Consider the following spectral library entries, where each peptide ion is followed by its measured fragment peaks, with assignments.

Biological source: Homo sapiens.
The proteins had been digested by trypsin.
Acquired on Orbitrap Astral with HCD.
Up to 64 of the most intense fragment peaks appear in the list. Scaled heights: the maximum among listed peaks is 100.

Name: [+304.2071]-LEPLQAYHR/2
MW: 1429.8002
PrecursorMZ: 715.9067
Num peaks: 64
110.071 34 immonium H
112.086 10 immonium R-NH3
157.108 8 y1-H2O
175.118 88 y1
185.102 7
212.102 7
232.178 8
242.148 14
244.097 8
252.144 14
295.151 26 y2-NH3
301.131 8
305.214 16 cleaved tag
312.176 16 y2
318.156 7
322.699 14
339.202 18 int(PLQ)
348.246 8
379.240 10
388.732 16
390.302 8 a1
418.300 34 b1
428.236 7
453.320 7
508.259 13
522.797 7
529.256 10 y4-NH3
546.278 11 y4
547.339 54 b2
556.752 9
573.300 13 int(PLQAY)
597.341 13
617.394 8
636.326 7
682.919 17
691.849 9
697.371 11
756.441 7
757.482 9 b4
776.762 16
824.436 9
830.089 22
867.445 20 y7-NH3
884.469 86 y7
885.533 37 b5
894.451 8
903.187 10
956.581 25 b6
1091.686 18
1119.637 8 b7
1146.599 9
1191.406 14
1199.651 11
1201.651 12
1209.626 8
1252.641 8
1253.657 13
1258.662 12
1268.674 21
1269.672 67
1272.678 23
1273.677 71
1274.700 41
1275.685 100
Estimated confidence: very high

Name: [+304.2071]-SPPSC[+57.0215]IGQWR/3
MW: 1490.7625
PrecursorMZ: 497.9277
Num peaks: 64
113.071 13
136.075 44
158.092 14 y1-NH3
159.091 22 immonium W
193.096 28
232.177 14
236.146 17
245.152 31
247.122 16
263.108 15
284.138 14
312.162 13
314.197 30
336.205 20
336.702 14
341.196 19
353.754 13
361.198 18 y2
363.169 13
374.236 39
378.752 18
382.681 26
382.715 15
392.247 99 b1
401.702 18
412.199 14
418.296 21
420.239 13
427.298 26
445.184 13
451.319 100
464.741 15
507.802 19
537.303 14
546.277 82 y4
558.805 14
562.309 19
564.401 34
569.293 25
579.378 23
583.325 21
592.331 35
602.843 24
659.362 39 y5
669.299 13
681.875 24
682.388 16
724.763 33
724.901 33
726.408 17
736.439 19
742.408 14
750.625 18
764.410 30
769.064 22
781.903 20
812.483 57
819.393 34 y6
820.451 13
837.494 17
840.432 21
863.421 15
916.425 23
916.505 14
Estimated confidence: very high

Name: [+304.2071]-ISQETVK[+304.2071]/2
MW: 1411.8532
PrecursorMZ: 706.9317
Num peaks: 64
110.071 17
114.091 12
136.075 25
159.093 20
230.170 47
233.183 51
282.118 12
305.215 59 cleaved tag
362.234 33
390.303 59 a1
397.200 19
399.151 13
418.296 90 b1
433.309 23 y1-H2O
451.318 100 y1
461.302 20
505.329 25 b2
516.294 13
539.285 14
550.388 40 y2
572.331 27
588.354 11
599.315 17
632.368 14
633.383 23 b3
651.439 38 y3
662.289 15
674.888 40
677.408 17
684.921 89
690.404 12
691.893 14
694.074 13
697.922 27 prec-H2O^2
748.489 21
762.425 54 b4
765.440 12
845.477 14 b5-H2O
863.480 66 b5
891.014 18
892.445 17
908.537 22 y5
911.167 17
944.474 12
944.542 29 b6-H2O
952.461 47
954.832 29
962.557 41 b6
995.567 32 y6
1168.553 13
1219.565 13
1234.702 16
1237.608 24
1240.719 20
1251.665 20
1251.725 96
1252.623 27
1255.637 24
1255.728 47
1256.744 58
1257.658 57
1258.643 25
1258.728 26
1280.649 12
Estimated confidence: very high

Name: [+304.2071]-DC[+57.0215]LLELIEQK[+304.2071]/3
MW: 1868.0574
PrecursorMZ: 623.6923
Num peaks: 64
120.081 12
173.150 4
199.181 8
215.137 8 int(LE-CO)
230.170 9
233.179 6
240.097 7
243.134 20 int(LE)
266.193 4
281.678 6 y2-NH3^2
298.138 3
301.677 6
305.214 11 cleaved tag
325.185 4
333.185 5
346.204 4 y3-NH3^2
347.181 7
347.695 7
388.295 7
403.722 15
418.711 4
420.240 9 b1
448.313 5
451.320 72 y1
468.246 10
489.261 5
524.786 8
531.383 4
552.278 4 a2
562.352 20 y2-NH3
578.380 4
579.378 29 y2
580.272 43 b2
584.718 4
602.353 4
604.359 3
617.132 9
627.871 4
665.362 22 a3
685.424 6
690.409 5 y3-H2O
692.351 5
693.353 100 b3
708.422 41 y3
718.410 4
724.839 4
725.391 4
754.383 4
781.390 4
785.492 4
792.463 5
805.442 6
806.438 39 b4
820.442 6
821.513 17 y4
868.848 3
871.730 5
885.438 10
907.491 10 a5
935.483 85 b5
1002.512 6
1048.571 21 b6
1084.164 4
1084.551 4
Estimated confidence: very high